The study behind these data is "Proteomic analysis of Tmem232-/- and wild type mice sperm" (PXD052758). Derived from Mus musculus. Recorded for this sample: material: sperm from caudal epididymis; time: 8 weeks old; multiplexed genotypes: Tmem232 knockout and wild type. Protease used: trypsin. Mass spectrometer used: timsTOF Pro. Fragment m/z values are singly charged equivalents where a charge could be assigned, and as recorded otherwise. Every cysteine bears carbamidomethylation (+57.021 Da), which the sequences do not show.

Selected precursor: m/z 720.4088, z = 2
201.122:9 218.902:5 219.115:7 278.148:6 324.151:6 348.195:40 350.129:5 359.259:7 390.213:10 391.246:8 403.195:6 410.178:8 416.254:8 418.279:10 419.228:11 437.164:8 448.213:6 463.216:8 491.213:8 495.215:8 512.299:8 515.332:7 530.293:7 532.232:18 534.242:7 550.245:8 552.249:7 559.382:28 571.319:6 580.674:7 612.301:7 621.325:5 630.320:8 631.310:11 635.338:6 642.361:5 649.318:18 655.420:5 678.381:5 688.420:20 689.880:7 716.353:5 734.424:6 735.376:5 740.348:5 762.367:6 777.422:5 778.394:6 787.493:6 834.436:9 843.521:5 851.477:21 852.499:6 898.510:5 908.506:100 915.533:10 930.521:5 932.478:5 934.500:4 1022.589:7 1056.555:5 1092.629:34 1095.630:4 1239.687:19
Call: SLFAIGYESLVLK (0.99)
Modifications: none
Chemical formula: C69H110N14O19
Share of listed intensity explained: 47%
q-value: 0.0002
Neutral mass: 1438.803 Da
Stretches of unproven order: S1-L2, S9-L10, V11-K13
Labelled peaks:
201.122,b2
348.195,b3
359.259,y3
419.228,b4
437.164,internal-GYES
463.216,internal-IGYE
559.382,y5
571.319,b6-H2O
688.420,y6
851.477,y7
908.506,y8
1092.629,y10
1239.687,y11